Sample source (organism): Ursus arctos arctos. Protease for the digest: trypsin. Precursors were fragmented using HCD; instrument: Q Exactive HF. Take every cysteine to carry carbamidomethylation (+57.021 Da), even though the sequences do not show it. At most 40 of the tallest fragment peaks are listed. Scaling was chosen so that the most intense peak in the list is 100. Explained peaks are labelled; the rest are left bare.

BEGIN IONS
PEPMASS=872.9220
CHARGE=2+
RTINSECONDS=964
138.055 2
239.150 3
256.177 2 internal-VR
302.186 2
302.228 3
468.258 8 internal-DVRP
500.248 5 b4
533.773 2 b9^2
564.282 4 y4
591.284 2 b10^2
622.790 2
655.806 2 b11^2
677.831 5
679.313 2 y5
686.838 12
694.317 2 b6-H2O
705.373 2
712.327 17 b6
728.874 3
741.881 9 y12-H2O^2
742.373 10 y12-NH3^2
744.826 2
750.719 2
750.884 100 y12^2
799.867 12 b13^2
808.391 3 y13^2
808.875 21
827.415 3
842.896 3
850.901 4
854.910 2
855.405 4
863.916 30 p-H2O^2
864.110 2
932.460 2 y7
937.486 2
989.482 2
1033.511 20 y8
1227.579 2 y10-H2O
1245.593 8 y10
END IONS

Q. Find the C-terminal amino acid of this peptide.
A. Lysine [K].

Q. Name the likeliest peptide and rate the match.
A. EDVRPDTPRDECKK
Confidence: 0.99